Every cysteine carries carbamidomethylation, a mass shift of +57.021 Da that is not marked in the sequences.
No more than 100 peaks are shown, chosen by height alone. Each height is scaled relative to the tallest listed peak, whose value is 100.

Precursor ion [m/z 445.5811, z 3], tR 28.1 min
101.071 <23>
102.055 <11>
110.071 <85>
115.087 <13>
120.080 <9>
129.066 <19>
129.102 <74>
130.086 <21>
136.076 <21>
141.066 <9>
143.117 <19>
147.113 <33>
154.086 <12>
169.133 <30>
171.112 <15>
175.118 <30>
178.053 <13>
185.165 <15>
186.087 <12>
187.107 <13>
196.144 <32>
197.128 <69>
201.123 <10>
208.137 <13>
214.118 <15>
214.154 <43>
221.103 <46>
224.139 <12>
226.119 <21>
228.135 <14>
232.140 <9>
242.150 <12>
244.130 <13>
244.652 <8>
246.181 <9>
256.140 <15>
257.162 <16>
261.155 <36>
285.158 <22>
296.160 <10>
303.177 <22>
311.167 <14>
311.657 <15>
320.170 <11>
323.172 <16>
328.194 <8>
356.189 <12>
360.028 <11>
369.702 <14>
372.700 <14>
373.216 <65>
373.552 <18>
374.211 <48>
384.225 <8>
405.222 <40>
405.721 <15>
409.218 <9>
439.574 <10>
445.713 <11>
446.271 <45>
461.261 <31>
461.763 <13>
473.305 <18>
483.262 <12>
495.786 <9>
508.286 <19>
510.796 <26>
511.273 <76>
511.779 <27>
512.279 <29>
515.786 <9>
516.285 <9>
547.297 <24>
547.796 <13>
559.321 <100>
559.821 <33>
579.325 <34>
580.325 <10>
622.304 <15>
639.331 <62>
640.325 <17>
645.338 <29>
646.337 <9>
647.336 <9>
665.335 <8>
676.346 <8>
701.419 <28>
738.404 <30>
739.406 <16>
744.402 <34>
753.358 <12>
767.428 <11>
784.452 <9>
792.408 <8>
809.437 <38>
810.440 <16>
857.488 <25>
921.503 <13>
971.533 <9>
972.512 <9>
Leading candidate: QLAGGVAVQHAAGR, 0.99
Modifications: none
Calculated monoisotopic mass: 1333.7215 Da
Intensity explained: 40%
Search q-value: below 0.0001
Source protein: 23S rRNA methyltransferase (RAM_13285, A0A9R0NUY0)
Protein's organism: Amycolatopsis mediterranei
Observed mass: 1333.721 Da
Order not shown by the fragments: Q1-L2, A3-G4, G5-V6
Identified fragments:
101.071 a1
110.071 immonium H
175.118 y1
186.087 AGG internal
214.118 GGV internal
214.154 a2
224.139 b2-H2O
228.135 GVA internal
232.140 y2
242.150 b2
256.140 y5²⁺
285.158 AGGV internal
296.160 b3-NH3
303.177 y3
311.657 y6-NH3²⁺
320.170 y6²⁺
369.702 y7²⁺
374.211 y4
405.222 y8²⁺
405.721 y8²⁺ 13C
409.218 b5-H2O
439.574 p-H2O³⁺
483.262 y10²⁺
508.286 b6-H2O
511.273 y5
512.279 y5 13C
547.297 y12²⁺
547.796 y12²⁺ 13C
579.325 b7-H2O
580.325 b7-H2O 13C
622.304 y6-NH3
639.331 y6
738.404 y7
739.406 y7 13C
792.408 y8-NH3
809.437 y8
810.440 y8 13C

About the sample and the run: The sample analysed here came from Amycolatopsis mediterranei S699. Experimental condition: material: cells. Proteins were proteolysed with trypsin. The instrument in this experiment was Q Exactive.